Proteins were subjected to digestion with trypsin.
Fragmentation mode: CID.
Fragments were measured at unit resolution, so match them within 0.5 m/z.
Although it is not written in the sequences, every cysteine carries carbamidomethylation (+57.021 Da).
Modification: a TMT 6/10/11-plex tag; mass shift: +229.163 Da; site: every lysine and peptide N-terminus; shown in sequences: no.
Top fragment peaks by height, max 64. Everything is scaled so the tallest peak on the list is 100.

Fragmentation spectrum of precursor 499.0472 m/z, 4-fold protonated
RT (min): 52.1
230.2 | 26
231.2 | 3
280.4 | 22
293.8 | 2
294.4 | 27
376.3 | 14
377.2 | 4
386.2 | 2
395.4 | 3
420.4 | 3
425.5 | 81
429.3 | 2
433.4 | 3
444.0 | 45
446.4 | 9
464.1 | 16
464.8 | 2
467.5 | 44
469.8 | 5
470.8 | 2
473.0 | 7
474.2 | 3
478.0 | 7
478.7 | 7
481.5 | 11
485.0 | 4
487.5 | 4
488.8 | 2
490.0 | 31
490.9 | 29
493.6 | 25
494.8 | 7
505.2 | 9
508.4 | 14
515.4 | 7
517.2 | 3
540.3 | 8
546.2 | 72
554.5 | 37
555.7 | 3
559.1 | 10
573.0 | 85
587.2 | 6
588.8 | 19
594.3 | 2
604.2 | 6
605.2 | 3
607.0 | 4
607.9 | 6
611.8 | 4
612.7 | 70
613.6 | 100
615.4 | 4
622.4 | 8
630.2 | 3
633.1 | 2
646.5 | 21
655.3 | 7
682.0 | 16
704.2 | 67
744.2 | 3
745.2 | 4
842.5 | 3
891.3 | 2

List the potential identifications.
KPSDEEFAVRK
Estimated probability: 99%

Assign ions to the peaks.
294.4: b1 2+, 376.3: y1, 377.2: y1 isotope, 425.5: y5 2+, 444.0: b4 2+, 490.0: y6 2+, 508.4: b5 2+, 554.5: y7 2+, 573.0: b6 2+, 611.8: y8 2+, 646.5: b7 2+ or y9-H2O 2+, 682.0: b8 2+, 704.2: y10 2+